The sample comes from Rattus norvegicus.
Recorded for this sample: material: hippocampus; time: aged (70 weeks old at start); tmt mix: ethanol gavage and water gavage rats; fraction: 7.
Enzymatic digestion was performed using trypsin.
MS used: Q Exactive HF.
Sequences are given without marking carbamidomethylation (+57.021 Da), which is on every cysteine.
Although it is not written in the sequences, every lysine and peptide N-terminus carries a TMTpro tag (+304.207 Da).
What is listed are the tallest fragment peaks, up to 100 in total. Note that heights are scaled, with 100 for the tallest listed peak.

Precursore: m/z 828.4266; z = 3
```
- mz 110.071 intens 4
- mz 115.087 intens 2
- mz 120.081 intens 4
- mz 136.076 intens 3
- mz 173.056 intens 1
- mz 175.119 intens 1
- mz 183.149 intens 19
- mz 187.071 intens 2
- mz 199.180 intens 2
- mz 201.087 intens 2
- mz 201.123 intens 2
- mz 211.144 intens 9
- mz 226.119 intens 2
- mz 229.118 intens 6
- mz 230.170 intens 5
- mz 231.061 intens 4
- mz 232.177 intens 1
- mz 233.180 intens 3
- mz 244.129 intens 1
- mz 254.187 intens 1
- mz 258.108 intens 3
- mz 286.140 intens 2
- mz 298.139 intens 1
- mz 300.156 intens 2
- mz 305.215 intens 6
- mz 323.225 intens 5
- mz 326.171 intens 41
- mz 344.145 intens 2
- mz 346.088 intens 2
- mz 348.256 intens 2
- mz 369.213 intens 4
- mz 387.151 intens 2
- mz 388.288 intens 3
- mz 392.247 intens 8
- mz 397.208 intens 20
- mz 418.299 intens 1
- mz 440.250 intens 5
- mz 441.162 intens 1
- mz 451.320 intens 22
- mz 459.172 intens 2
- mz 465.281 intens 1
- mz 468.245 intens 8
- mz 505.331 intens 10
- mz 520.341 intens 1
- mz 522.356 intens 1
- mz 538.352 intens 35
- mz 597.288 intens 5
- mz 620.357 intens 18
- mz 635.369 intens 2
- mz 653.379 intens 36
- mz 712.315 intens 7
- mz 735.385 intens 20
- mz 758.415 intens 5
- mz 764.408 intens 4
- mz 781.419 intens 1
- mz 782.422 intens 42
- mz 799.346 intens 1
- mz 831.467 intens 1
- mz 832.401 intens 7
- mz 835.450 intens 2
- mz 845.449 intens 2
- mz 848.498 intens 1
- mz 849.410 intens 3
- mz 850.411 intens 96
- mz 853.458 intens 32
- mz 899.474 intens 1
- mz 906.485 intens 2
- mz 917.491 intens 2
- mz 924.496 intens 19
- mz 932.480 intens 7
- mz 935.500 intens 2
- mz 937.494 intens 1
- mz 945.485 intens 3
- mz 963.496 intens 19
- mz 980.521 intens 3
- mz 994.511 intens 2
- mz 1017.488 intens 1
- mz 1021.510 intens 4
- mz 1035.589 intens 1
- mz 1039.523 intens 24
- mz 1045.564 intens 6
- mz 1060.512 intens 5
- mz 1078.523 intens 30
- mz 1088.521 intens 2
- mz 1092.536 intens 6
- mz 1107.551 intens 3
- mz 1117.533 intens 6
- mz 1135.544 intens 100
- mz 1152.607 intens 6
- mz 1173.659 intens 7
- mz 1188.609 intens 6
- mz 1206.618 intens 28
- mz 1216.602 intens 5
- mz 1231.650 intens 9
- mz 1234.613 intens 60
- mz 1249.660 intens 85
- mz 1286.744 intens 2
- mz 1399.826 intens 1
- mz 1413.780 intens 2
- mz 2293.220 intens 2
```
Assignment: SLDDDLDGVPLDAAEDSK, high, 99%
Mods: only the fixed ones; Theoretical neutral mass: 2482.2572 Da; Explained intensity: 87%; Backbone bonds with an ion: 17 of 17; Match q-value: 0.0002
Interpreted peaks: {"1135.544": "b8", "850.411": "b5", "1249.660": "y9", "1234.613": "b9", "782.422": "y4", "326.171": "int. PLD", "653.379": "y3", "538.352": "y2", "853.458": "y5", "1078.523": "b7", "1206.618": "a9", "1039.523": "y7", "451.320": "y1", "397.208": "int. PLDA", "735.385": "b4", "183.149": "int. PL-CO", "924.496": "y6", "963.496": "b6", "620.357": "b3", "505.331": "b2", "211.144": "int. PL", "1231.650": "y9-H2O", "468.245": "int. PLDAA", "392.247": "b1", "832.401": "b5-H2O", "305.215": "tag ion", "1117.533": "b8-H2O", "1152.607": "y8", "229.118": "int. LD", "1060.512": "b7-H2O", "1216.602": "b9-H2O", "597.288": "int. PLDAAE", "1021.510": "y7-H2O", "764.408": "y4-H2O", "231.061": "int. DD", "1107.551": "a8", "945.485": "b6-H2O", "258.108": "int. DAA", "346.088": "int. DDD", "344.145": "int. LDD", "635.369": "y3-H2O", "459.172": "int. LDDD", "201.123": "int. LD-CO", "286.140": "int. LDG", "201.087": "int. AE", "835.450": "y5-H2O", "935.500": "a6", "906.485": "y6-H2O", "187.071": "int. DA", "387.151": "int. DAAE", "300.156": "int. LDA", "173.056": "int. DG", "520.341": "y2-H2O"}